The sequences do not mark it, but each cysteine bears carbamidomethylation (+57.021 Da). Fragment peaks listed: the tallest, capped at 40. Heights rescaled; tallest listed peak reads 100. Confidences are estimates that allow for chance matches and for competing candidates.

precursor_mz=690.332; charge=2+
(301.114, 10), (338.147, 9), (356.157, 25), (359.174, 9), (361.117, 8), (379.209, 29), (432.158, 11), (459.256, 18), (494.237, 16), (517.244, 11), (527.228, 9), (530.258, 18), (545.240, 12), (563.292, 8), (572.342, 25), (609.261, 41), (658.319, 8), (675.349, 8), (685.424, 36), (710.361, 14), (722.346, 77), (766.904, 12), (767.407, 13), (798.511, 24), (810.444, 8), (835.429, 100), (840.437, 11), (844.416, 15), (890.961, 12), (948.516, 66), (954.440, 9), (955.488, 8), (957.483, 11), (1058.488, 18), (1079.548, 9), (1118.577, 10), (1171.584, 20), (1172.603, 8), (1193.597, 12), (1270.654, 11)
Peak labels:
| m/z | ion |
|---|---|
| 379.209 | y(3) +FGR |
| 494.237 | y(4) +D |
| 609.261 | y(5) +D |
| 722.346 | y(6) +I |
| 835.429 | y(7) +L |
| 948.516 | y(8) +L |
| 1079.548 | y(9) +M |
| 1193.597 | y(11) +GG |
| 301.114 | b(4) |
| 432.158 | b(5) +M |
| 545.240 | b(6) +L |
| 658.319 | b(7) +L |
| 1118.577 | y(10)-H2O |
| 527.228 | b(6)-H2O |
| 517.244 | a(6) |
| 359.174 | int GGML |
| 361.117 | int N[Deamidated]GGM |
Likeliest peptide: AN[Deamidated]GGMLLIDDFGR
Est. probability: 0.98
Other candidates: nothing close
Modifications: deamidation on N2
Molecular formula: C59H94N16O20S
Explained intensity: 56%
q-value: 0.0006
Protein match: ATPase AAA-type core domain-containing protein (MXAN_2986, Q1D828)
Species: Myxococcus xanthus
Observed mass: 1378.649 Da
Order not fixed by the main ion series: A1-N2, F11-R13

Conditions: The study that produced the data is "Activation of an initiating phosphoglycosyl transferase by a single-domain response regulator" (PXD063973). Species of origin: Myxococcus xanthus DK 1622. Experimental condition: strain: DK1622 background; material: cells. Peptides were generated by digestion with trypsin. Spectra were recorded on Orbitrap Exploris 480 using HCD fragmentation.